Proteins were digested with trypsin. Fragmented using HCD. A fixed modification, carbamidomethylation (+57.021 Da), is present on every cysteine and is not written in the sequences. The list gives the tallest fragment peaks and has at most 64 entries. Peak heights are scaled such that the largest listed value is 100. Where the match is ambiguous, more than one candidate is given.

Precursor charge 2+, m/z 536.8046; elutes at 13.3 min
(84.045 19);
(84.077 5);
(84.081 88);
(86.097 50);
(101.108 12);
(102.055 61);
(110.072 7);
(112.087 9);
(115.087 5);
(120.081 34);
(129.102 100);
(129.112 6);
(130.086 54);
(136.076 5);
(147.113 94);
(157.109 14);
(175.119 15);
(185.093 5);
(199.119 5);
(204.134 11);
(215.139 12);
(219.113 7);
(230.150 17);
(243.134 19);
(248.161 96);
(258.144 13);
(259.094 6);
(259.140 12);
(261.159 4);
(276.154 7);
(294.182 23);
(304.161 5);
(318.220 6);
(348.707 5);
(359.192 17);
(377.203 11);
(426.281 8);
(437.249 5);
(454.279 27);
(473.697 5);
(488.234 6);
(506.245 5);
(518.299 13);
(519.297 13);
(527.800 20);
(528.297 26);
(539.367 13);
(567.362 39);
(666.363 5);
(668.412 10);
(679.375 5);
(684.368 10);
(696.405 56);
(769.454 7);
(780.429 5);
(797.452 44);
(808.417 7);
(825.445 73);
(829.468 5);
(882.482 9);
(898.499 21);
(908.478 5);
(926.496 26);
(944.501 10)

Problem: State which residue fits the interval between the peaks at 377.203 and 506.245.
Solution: The spacing comes out at 129.042. That corresponds to glutamate (E), residue mass 129.043.

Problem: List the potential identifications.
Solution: RSPILEETK (confident, 99%)

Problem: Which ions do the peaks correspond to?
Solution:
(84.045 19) Imm-E-H2O;
(84.077 5) ?;
(84.081 88) Imm-K-NH3;
(86.097 50) Imm-L/I;
(101.108 12) Imm-K;
(102.055 61) Imm-E;
(110.072 7) ?;
(112.087 9) Imm-R-NH3;
(115.087 5) ?;
(120.081 34) ?;
(129.102 100) y1-H2O;
(129.112 6) a1;
(130.086 54) y1-NH3;
(136.076 5) ?;
(147.113 94) y1;
(157.109 14) ?;
(175.119 15) ?;
(185.093 5) internal SP;
(199.119 5) ?;
(204.134 11) ?;
(215.139 12) internal LE-CO;
(219.113 7) ?;
(230.150 17) y2-H2O;
(243.134 19) internal LE;
(248.161 96) y2;
(258.144 13) ?;
(259.094 6) internal EE;
(259.140 12) ?;
(261.159 4) ?;
(276.154 7) ?;
(294.182 23) ?;
(304.161 5) ?;
(318.220 6) ?;
(348.707 5) b6^2;
(359.192 17) y3-H2O;
(377.203 11) y3;
(426.281 8) a4;
(437.249 5) b4-NH3;
(454.279 27) b4;
(473.697 5) ?;
(488.234 6) y4-H2O;
(506.245 5) y4;
(518.299 13) ?;
(519.297 13) ?;
(527.800 20) precursor-H2O^2;
(528.297 26) precursor-H2O^2+i;
(539.367 13) a5;
(567.362 39) b5;
(666.363 5) ?;
(668.412 10) a6;
(679.375 5) b6-NH3;
(684.368 10) ?;
(696.405 56) b6;
(769.454 7) ?;
(780.429 5) ?;
(797.452 44) a7;
(808.417 7) b7-NH3;
(825.445 73) b7;
(829.468 5) y7;
(882.482 9) ?;
(898.499 21) a8;
(908.478 5) b8-H2O;
(926.496 26) b8;
(944.501 10) ?

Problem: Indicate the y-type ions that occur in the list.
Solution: y1, y2, y3, y4 and y7.

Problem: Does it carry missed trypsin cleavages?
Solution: Yes, 1: after R1.

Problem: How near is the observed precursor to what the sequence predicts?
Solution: The calculated m/z comes out at 536.8035, for an error of +2.1 ppm.

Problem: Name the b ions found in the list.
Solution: b4, b5, b6, b7 and b8.